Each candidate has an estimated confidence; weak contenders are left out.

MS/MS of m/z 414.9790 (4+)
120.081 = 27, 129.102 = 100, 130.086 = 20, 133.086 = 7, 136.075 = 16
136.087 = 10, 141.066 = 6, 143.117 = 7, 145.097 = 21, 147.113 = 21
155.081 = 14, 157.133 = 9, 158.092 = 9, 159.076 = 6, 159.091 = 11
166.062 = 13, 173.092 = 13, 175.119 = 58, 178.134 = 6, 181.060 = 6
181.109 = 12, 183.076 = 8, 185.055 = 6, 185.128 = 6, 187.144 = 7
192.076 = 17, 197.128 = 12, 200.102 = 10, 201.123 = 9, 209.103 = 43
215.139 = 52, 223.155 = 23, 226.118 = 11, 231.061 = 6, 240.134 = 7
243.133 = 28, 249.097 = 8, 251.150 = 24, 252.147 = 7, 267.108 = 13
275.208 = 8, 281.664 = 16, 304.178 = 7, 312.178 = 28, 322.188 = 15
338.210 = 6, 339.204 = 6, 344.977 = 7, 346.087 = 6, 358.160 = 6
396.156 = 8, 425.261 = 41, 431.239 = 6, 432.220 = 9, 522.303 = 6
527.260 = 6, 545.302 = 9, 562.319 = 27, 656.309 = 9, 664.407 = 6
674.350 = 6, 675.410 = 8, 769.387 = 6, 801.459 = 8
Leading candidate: ATAQELLEHEFLKK
Match probability: 0.90
Modified residues: none
Formula: C75H121N19O23
Precursor error: -0.8 ppm
Matched intensity: 27%
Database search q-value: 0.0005
Neutral mass: 1655.887 Da
Annotation:
147.11 → y1
275.21 → y2
664.41 → y5
801.46 → y6
522.30 → y8 2+
173.09 → b2
129.10 → y1-H2O
130.09 → y1-NH3
155.08 → b2-H2O
226.12 → b3-H2O
145.10 → a2
120.08 → imm. F

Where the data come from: The proteins underwent trypsin digestion. For these measurements the instrument was Q Exactive and fragmentation was done by HCD.